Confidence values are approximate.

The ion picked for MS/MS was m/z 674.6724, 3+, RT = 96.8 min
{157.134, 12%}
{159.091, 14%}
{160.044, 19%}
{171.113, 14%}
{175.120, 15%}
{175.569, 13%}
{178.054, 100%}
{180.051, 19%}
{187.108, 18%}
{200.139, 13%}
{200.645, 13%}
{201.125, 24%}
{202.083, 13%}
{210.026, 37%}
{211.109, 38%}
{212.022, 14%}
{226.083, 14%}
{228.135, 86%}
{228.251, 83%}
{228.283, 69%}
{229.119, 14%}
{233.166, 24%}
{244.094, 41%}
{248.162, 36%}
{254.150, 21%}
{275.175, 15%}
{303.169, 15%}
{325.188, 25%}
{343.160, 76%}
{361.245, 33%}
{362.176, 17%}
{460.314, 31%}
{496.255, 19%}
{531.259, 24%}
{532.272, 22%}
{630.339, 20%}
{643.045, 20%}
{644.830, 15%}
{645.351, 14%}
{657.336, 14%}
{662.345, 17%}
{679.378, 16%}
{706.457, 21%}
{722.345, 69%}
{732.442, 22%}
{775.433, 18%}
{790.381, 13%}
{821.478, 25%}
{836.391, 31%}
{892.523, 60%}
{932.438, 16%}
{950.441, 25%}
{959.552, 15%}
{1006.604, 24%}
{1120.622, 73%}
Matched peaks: 175.12: y1 | 496.26: y4 | 722.35: y6 | 836.39: y7 | 950.44: y8 | 532.27: y9^2+ | 171.11: b1 | 531.26: b5 | 630.34: b6 | 932.44: y8-H2O | 254.15: b2-H2O | 325.19: b3-H2O
Rank 1: [+57.0215]-LTAMGVLTDINNPEYSAR
Certainty: 90%
PTMs: carbamidomethylation on the N-terminus; Monoisotopic mass: 2020.9888 Da; Precursor mass error: +3.3 ppm; Order not fixed by the main ion series: T2-G5, L7-D9, P13-E14, Y15-A17

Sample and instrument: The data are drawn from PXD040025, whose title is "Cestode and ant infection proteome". Sample origin: Temnothorax nylanderi. The enzyme used for digestion was trypsin. MS instrument: Q Exactive HF | fragmentation: HCD.